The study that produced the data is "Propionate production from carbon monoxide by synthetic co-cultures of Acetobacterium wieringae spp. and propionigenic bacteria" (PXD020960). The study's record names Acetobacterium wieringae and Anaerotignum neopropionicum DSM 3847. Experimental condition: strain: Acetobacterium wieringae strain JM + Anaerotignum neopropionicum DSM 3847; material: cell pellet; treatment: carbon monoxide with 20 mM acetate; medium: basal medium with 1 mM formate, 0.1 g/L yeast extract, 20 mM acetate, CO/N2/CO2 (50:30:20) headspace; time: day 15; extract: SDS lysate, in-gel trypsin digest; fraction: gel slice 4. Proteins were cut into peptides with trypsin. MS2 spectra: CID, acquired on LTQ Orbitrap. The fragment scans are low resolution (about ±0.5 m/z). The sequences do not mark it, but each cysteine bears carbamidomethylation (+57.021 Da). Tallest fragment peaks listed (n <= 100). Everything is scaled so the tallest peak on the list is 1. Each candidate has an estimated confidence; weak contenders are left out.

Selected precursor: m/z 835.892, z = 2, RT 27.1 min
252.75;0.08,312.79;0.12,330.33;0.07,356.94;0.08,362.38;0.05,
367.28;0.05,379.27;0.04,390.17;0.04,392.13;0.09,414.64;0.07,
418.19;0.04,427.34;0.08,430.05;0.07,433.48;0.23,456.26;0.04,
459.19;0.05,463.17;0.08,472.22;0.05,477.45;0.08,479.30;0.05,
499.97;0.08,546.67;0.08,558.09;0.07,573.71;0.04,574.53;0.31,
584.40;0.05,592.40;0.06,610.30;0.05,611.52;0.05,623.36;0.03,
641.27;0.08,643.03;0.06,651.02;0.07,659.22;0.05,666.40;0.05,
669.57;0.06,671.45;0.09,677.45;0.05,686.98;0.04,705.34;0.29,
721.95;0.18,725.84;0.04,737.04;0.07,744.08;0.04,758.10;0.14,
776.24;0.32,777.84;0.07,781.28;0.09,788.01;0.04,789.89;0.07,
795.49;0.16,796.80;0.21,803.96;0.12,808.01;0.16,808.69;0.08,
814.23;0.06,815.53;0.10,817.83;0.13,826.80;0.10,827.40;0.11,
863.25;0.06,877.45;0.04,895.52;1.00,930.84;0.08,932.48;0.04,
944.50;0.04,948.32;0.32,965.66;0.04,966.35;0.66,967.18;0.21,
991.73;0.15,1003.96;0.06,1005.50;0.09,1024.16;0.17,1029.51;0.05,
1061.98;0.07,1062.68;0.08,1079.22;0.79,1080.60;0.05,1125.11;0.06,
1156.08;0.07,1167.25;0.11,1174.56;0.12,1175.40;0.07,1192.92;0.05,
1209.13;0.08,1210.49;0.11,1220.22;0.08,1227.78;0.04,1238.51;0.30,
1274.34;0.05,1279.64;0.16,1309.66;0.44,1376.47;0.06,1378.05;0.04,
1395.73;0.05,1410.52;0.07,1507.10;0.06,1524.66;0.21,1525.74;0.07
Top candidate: M(+15.99)EDSLLASM(+15.99)DIATNK
Estimated probability: 0.90
Alternative assignments: none
Modifications: oxidation on M1 and oxidation on M9 | Molecular formula: C67H115N17O28S2 | Theoretical neutral mass: 1669.7539 Da | Share of listed intensity explained: 47% | Measured neutral mass: 1669.769 Da
Identified fragments:
- y3, 362.38
- b3, 392.13
- y4, 433.48
- b4, 479.30
- b5, 592.40
- a6, 677.45
- b6, 705.34
- b7, 776.24
- precursor-H2O^2+, 826.80
- b8, 863.25
- y8-H2O, 877.45
- y8, 895.52
- y9, 966.35
- y9 13C, 967.18
- y10, 1079.22
- y11-H2O, 1174.56
- y11-H2O 13C, 1175.40
- a11, 1210.49
- b11, 1238.51
- y12, 1279.64
- b12, 1309.66
- b13, 1410.52
- b14, 1524.66
- b14 13C, 1525.74